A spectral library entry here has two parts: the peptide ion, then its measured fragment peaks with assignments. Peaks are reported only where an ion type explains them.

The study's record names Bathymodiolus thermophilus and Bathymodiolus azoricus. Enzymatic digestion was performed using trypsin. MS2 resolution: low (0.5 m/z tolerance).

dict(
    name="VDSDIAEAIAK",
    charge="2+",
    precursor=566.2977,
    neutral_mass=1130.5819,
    ions={
    215.1: (986, "b2"),
    218.2: (336, "y2"),
    331.3: (308, "y3"),
    399.2: (392, "b4-H2O"),
    402.4: (280, "y4"),
    417.3: (473, "b4"),
    459.4: (466, "y9++"),
    512.2: (782, "b5-H2O"),
    530.3: (1521, "b5"),
    531.3: (1410, "y5"),
    557.4: (9999, "p-H2O++"),
    601.2: (470, "b6"),
    602.4: (4526, "y6"),
    603.4: (557, "y6 isotope"),
    715.4: (662, "y7"),
    830.6: (434, "y8"),
    914.4: (508, "b9"),
    917.5: (2876, "y9"),
    918.5: (1105, "y9 isotope")
}
)
Certainty: firm, 99%

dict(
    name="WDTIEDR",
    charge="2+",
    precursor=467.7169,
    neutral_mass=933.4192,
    ions={
    290.3: (385, "y2"),
    302.2: (843, "b2"),
    403.3: (331, "b3"),
    419.3: (460, "y3"),
    420.4: (154, "y3 isotope"),
    459.1: (9999, "p-H2O++"),
    532.4: (438, "y4"),
    615.3: (271, "y5-H2O"),
    616.5: (104, "y5-H2O isotope"),
    633.4: (1743, "y5"),
    634.5: (412, "y5 isotope"),
    748.4: (248, "y6")
}
)
Certainty: firm, 99%

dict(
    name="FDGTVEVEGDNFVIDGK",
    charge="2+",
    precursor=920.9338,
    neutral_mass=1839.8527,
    ions={
    319.3: (1307, "y3"),
    432.3: (1949, "y4"),
    502.2: (1354, "b5-H2O"),
    531.3: (1230, "y5"),
    631.3: (1493, "b6-H2O"),
    730.4: (2445, "b7-H2O"),
    748.3: (1599, "b7"),
    792.4: (1247, "y7"),
    859.4: (2058, "b8-H2O"),
    877.5: (1712, "b8"),
    907.5: (1501, "y8"),
    911.7: (2428, "p-H2O++"),
    964.5: (9784, "y9"),
    965.5: (3078, "y9 isotope"),
    1093.5: (9999, "y10"),
    1094.5: (4440, "y10 isotope"),
    1192.5: (5522, "y11"),
    1193.6: (2710, "y11 isotope"),
    1321.6: (7123, "y12"),
    1322.6: (4304, "y12 isotope"),
    1409.7: (2084, "b13"),
    1410.7: (1448, "b13 isotope"),
    1420.7: (1379, "y13"),
    1522.6: (1904, "b14"),
    1523.7: (1422, "b14 isotope")
}
)
Certainty: firm, 99%